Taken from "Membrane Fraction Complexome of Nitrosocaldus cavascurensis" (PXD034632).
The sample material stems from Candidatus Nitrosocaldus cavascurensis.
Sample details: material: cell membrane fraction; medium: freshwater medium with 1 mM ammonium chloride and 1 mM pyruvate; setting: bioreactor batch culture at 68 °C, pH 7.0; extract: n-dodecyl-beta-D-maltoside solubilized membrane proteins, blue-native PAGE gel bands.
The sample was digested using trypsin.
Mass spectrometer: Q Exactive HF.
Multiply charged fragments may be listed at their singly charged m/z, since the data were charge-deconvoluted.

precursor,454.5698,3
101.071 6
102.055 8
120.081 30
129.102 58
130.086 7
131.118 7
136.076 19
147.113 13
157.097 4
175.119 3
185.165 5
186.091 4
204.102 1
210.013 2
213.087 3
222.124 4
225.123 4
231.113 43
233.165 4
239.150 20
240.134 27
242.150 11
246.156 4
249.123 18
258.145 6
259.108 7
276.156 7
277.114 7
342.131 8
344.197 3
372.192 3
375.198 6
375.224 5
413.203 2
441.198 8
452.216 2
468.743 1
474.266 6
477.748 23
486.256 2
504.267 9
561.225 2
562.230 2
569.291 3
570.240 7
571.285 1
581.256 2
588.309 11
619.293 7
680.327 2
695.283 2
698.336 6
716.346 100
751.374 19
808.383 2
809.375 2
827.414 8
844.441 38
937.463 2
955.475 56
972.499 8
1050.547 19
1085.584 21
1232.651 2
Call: EFIQKPDEVEK
ID confidence: very strong, 99%
Mods: none
Precursor mass error: +0.1 ppm
Matched intensity: 66%
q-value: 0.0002
Protein's organism: Candidatus Nitrosocaldus
Neutral mass: 1360.688 Da
Residues the ladder does not order: none
Peak identities: 147.113 -> y1, 276.156 -> y2, 375.224 -> y3, 504.267 -> y4, 619.293 -> y5, 716.346 -> y6, 844.441 -> y7, 972.499 -> y8, 1085.584 -> y9, 1232.651 -> y10, 129.102 -> y1-18, 130.086 -> y1-17, 258.145 -> y2-18, 486.256 -> y4-18, 698.336 -> y6-18, 827.414 -> y7-17, 955.475 -> y8-17, 477.748 -> y8-18^2, 259.108 -> b2-18, 372.192 -> b3-18, 102.055 -> a1, 249.123 -> a2, 213.087 -> int. PD, 242.150 -> int. IQ, 342.131 -> int. PDE, 441.198 -> int. PDEV, 570.240 -> int. PDEVE, 101.071 -> imm(Q), 120.081 -> imm(F)